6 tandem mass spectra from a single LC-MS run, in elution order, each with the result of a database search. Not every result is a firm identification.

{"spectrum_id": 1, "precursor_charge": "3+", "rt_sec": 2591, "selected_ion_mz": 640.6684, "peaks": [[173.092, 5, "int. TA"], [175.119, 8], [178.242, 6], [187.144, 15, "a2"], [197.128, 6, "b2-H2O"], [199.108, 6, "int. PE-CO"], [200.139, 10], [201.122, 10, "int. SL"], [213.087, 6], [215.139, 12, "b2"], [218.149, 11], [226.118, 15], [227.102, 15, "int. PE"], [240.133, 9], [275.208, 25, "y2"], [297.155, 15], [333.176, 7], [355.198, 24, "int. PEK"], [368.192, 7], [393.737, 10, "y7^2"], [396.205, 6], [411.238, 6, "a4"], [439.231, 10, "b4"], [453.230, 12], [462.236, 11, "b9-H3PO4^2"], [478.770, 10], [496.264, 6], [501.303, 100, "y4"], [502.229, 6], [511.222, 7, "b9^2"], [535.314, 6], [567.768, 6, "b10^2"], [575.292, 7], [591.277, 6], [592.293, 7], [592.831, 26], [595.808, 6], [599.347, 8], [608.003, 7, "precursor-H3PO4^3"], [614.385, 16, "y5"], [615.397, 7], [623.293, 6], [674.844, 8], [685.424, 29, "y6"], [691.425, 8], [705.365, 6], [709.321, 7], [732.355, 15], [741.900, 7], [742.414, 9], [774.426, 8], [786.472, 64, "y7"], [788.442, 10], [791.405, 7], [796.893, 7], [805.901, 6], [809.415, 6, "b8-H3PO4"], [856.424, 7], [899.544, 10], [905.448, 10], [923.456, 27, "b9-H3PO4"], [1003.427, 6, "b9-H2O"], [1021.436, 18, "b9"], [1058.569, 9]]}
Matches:
1) LTHSLSTS(ph)NITAIPEKK, doubtful
2) LTHSLS(ph)TSNITAIPEKK, doubtful
3) LTHSLST(ph)SNITAIPEKK, doubtful
Taxon: Mus musculus

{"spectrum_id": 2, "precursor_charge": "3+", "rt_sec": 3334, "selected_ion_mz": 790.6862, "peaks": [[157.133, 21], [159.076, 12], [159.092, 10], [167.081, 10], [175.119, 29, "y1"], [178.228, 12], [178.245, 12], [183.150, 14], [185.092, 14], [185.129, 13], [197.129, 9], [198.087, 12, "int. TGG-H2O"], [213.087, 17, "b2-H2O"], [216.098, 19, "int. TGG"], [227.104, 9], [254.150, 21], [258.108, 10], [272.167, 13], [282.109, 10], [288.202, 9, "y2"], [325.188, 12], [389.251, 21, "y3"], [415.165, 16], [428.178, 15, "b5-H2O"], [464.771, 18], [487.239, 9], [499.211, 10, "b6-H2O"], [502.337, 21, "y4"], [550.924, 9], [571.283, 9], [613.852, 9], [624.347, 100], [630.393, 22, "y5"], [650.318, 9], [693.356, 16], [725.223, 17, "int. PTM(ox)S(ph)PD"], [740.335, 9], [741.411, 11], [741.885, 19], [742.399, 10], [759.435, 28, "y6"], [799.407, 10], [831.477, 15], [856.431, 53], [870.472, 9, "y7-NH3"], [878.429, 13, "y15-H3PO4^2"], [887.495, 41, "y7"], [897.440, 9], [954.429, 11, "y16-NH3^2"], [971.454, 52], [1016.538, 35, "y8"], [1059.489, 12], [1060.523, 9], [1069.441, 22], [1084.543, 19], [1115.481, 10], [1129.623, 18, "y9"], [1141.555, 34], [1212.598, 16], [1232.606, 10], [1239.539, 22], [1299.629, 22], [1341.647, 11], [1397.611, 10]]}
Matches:
1) ETTGGAPTM(ox)S(ph)PDLEQEQLTIR, leaning
2) ETTGGAPT(ph)M(ox)SPDLEQEQLTIR, doubtful
Taxon: Mus musculus

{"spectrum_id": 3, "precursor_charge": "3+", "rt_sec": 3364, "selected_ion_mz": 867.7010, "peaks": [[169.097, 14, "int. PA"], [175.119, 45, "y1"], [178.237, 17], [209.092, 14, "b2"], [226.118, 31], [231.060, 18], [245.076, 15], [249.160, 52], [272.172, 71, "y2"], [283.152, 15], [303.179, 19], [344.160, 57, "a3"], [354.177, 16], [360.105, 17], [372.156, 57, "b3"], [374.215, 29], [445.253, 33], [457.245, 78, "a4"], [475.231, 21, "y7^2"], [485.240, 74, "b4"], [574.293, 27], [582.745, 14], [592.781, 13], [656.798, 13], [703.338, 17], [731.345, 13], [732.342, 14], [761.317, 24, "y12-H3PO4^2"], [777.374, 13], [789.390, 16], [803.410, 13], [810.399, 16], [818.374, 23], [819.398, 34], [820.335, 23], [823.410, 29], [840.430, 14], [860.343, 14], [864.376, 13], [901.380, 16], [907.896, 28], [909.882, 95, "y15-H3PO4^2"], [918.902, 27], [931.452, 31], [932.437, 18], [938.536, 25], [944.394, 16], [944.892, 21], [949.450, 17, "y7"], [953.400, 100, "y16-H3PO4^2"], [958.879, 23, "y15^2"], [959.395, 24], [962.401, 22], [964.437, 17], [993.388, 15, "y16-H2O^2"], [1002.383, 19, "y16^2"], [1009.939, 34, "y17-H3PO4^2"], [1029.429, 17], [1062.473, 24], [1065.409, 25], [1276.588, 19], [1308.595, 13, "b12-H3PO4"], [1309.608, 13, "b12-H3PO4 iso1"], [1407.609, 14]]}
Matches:
1) (pyro)-QPYLLSPAES(ph)C(cam)PMDHHRC(cam)SPR, leaning
2) (pyro)-QPYLLSPAESC(cam)PMDHHRC(cam)S(ph)PR, doubtful
Taxon: Mus musculus

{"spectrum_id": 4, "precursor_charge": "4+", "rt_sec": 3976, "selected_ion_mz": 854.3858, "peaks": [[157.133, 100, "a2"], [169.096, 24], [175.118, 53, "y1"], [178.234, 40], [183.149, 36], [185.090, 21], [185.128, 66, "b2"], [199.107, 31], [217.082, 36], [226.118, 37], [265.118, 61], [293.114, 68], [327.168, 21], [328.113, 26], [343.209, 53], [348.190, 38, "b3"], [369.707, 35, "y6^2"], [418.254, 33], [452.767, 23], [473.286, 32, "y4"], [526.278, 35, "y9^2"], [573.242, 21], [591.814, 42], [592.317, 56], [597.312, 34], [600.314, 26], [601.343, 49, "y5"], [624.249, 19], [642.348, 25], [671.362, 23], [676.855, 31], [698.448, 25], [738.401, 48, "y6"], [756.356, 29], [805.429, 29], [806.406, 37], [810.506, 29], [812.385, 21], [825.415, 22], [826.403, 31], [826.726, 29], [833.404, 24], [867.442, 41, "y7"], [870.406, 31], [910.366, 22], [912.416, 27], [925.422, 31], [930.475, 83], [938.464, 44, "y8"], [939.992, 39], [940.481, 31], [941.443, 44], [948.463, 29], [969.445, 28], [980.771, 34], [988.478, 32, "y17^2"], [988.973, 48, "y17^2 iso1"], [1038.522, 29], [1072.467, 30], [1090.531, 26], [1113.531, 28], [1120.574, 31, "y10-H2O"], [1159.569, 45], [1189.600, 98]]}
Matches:
1) ALYESEENC(cam)EVDPIKC(cam)T(ph)ASSLAEHQANLR, doubtful
2) ALYESEENC(cam)EVDPIKC(cam)TASS(ph)LAEHQANLR, doubtful
3) ALYESEENC(cam)EVDPIKC(cam)TAS(ph)SLAEHQANLR, doubtful
4) ALYES(ph)EENC(cam)EVDPIKC(cam)TASSLAEHQANLR, doubtful
Taxon: Mus musculus

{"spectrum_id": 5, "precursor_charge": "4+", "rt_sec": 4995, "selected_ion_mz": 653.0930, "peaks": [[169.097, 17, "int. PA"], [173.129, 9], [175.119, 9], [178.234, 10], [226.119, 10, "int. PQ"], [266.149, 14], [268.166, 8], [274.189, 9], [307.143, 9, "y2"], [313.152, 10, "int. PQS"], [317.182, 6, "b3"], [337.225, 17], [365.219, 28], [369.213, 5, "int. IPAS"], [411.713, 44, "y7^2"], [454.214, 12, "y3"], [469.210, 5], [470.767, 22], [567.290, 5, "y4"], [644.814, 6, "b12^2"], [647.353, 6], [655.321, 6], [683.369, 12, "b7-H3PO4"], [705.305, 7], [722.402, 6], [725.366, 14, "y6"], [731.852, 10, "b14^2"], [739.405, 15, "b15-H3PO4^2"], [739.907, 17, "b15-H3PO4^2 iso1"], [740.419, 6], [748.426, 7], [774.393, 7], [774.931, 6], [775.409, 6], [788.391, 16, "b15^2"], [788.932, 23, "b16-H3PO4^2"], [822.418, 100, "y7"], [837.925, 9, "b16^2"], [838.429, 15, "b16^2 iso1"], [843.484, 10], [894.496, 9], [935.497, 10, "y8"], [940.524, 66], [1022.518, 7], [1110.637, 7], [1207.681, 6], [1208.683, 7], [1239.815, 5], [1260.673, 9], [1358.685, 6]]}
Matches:
1) STKPSLS(ph)PGKPQSSLVIPASLFC(cam)K, leaning
2) STKPS(ph)LSPGKPQSSLVIPASLFC(cam)K, doubtful
Taxon: Mus musculus

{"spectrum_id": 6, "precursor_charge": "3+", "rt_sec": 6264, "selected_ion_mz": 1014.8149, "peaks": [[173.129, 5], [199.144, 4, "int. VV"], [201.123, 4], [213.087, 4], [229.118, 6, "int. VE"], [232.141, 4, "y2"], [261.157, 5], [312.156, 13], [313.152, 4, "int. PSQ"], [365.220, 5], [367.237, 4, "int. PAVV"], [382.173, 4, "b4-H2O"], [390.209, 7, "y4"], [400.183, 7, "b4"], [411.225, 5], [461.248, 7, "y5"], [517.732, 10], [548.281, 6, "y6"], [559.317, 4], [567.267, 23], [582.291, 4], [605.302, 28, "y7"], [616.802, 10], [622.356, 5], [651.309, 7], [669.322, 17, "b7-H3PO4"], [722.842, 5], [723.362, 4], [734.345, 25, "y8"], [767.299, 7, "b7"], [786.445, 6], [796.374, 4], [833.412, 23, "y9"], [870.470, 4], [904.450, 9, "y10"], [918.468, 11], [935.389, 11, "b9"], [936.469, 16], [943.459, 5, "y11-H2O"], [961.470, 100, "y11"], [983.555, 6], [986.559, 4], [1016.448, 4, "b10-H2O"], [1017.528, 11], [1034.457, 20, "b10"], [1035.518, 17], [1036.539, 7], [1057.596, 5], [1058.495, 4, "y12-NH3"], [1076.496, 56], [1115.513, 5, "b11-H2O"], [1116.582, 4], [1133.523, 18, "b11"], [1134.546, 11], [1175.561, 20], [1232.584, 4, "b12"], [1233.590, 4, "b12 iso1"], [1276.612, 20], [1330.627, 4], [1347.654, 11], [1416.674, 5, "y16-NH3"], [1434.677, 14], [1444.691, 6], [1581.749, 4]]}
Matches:
1) SPSQSS(ph)LPAVVVETFSATVNGAVEGSAGTGR, tentative
2) SPSQS(ph)SLPAVVVETFSATVNGAVEGSAGTGR, tentative
3) S(ph)PSQSSLPAVVVETFSATVNGAVEGSAGTGR, doubtful
Taxon: Mus musculus
Probably co-isolated: TVPPAVTGVTFLSGGQSEEEASINLNAINK, 3+, precursor 1015.19. Ions: b2 201.123, y2 261.157, y5 559.317, y7 786.445, y9 986.559, y10 1057.596

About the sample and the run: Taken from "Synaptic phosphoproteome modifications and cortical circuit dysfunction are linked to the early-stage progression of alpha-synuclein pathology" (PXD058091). This sample is of Mus musculus origin. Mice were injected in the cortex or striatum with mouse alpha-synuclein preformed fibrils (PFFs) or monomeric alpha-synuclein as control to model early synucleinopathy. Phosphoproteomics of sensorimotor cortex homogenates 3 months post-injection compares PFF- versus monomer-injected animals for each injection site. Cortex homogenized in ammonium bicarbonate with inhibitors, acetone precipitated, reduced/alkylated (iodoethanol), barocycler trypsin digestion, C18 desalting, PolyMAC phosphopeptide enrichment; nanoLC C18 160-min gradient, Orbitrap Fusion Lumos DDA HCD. Sample details: strain: C57; material: sensorimotor cortex homogenate; treatment: alpha-synuclein preformed fibrils; time: 3 months post-injection; extract: phosphopeptide enrichment (PolyMAC). Digested with trypsin. Acquisition: HCD on Orbitrap Fusion Lumos.